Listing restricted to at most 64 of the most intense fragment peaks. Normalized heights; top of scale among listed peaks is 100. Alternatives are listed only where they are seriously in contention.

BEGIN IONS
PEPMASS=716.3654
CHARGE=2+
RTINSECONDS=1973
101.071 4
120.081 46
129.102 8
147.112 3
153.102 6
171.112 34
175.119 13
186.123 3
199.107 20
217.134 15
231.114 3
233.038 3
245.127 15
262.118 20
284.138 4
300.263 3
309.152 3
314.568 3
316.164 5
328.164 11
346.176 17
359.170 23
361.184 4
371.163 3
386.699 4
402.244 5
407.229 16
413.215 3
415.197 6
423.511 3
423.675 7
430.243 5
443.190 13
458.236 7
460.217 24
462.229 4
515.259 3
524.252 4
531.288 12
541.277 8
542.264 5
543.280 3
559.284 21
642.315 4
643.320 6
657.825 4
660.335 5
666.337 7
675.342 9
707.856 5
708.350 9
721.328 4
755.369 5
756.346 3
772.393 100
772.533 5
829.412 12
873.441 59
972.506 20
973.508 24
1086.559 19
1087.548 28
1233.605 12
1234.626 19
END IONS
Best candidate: TPFNVTPGSEQVR, 99%
Modified residues: none | Molecular formula: C62H98N18O21 | Error: +0.6 ppm | Explained intensity: 73% | Backbone bonds with an ion: 9 of 12 | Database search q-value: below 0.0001 | Protein match: Aconitate hydratase, mitochondrial (LOC103510188, A0A3Q0IZI1) | Neutral mass: 1430.716 Da | Order taken from the database: T1-P2, G8-S9, Q11-V12
Peak annotations: imm. Q at 101.071, imm. F at 120.081, a2 at 171.112, y1 at 175.119, b2 at 199.107, internal PF-CO at 217.134, internal PF at 245.127, internal FN at 262.118, b3-H2O at 328.164, b3 at 346.176, internal PFN at 359.170, internal FNV at 361.184, y7(2+) at 386.699, y3 at 402.244, b4-NH3 at 443.190, internal PFNV at 458.236, b4 at 460.217, y4 at 531.288, b5-H2O at 541.277, b5-NH3 at 542.264, b5 at 559.284, b6-H2O at 642.315, b6 at 660.335, y6 at 675.342, precursor-NH3(2+) at 707.856, y7-NH3 at 755.369, y7 at 772.393, y8 at 873.441, y9 at 972.506, y9 iso1 at 973.508, y10 at 1086.559

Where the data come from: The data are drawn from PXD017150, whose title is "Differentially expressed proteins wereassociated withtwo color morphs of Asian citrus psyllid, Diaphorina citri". The origin of the sample is Diaphorina citri. Cleavage enzyme: trypsin. Instrument = Q Exactive.